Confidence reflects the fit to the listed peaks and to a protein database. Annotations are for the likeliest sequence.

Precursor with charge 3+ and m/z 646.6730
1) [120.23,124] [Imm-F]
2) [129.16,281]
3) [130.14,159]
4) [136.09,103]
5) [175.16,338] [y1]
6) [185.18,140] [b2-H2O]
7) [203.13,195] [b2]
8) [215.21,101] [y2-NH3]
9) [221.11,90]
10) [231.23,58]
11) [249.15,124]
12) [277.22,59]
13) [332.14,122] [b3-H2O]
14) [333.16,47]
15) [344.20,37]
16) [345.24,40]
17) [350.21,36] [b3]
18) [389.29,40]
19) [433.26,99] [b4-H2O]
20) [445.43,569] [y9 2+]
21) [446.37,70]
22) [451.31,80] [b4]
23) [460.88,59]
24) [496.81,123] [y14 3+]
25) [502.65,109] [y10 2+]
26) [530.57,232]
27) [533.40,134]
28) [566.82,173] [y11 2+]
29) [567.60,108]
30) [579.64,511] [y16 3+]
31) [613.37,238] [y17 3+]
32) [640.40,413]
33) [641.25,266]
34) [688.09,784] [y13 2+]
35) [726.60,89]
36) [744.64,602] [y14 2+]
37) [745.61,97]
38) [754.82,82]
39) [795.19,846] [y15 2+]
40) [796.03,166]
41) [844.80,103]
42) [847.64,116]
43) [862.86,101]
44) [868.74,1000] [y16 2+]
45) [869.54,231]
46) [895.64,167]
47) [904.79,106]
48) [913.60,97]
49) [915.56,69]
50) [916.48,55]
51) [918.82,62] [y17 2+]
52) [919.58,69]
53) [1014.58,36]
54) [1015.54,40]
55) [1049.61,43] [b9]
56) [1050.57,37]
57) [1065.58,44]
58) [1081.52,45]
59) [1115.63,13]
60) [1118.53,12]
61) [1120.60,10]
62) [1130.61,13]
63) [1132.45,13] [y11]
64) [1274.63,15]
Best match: TTFTIEIKDGRGQASTGR - 99%
PTMs: none
Monoisotopic mass: 1936.9967 Da
Error: +0.3 ppm
Explained intensity: 60%
Protein: Smoothelin (Smtn, Q921U8)
Organism: Mus musculus
Neutral mass: 1936.997 Da

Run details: Species sampled: Mus musculus. Recorded for this sample: strain: TX1072 female embryonic stem cell line or derived clone; material: embryonic stem cell nuclear extract; extract: anti-FLAG immunoprecipitation, on-bead digest. The digest was prepared with trypsin. Spectra from Orbitrap Fusion, fragmentation method HCD. Low-resolution MS/MS; allow 0.5 m/z on fragment masses.